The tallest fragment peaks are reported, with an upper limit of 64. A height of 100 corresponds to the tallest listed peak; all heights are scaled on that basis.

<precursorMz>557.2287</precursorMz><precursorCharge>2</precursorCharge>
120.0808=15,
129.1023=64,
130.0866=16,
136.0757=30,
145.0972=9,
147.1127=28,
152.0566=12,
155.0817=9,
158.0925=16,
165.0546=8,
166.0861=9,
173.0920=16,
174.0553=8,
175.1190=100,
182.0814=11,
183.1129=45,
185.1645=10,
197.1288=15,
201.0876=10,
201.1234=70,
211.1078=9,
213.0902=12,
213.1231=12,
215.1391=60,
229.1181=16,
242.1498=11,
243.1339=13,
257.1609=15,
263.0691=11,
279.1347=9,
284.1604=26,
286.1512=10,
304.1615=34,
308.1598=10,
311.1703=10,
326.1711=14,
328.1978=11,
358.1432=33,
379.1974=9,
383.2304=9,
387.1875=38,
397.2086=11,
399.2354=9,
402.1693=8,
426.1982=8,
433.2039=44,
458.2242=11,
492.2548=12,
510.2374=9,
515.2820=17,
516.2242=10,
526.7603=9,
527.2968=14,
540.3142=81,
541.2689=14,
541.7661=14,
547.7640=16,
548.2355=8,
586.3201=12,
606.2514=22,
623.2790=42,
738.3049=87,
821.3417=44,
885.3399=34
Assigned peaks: y1 +R (175.1190), y2 +E (304.1615), y3 +E (433.2039), y4 +W[Trp->Kynurenin] (623.2790), y5 +D (738.3049), y6 +M[Oxidation] (885.3399), b2 +EV (229.1181), y1-NH3 (158.0925), y2-H2O (286.1512), y4-NH3 (606.2514), y6-CH4SO (821.3417), b2-H2O (211.1078), b3-H2O (358.1432), a2 (201.1234)
Top candidate: EVM[Oxidation]DW[Trp->Kynurenin]EER (confidence 90%)
Modified residues: oxidation on M3 and oxidation to kynurenine on W5
Elemental formula: C45H68N12O19S
Share of listed intensity explained: 40%
Bond coverage: 6 of 7
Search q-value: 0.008
Protein: Mitogen-activated protein kinase 9 (MAPK9, P45984)
Position in protein: 359-366
Neutral mass: 1112.443 Da
Residues the ladder does not order: E1-V2

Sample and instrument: The origin of the sample is Homo sapiens. Sample conditions: strain: MOLM-14; material: cells; genotype: NRAS G12C; extract: multiplexed kinase inhibitor bead enrichment. Enzyme: trypsin. For these measurements the instrument was Q Exactive HF and fragmentation was done by HCD.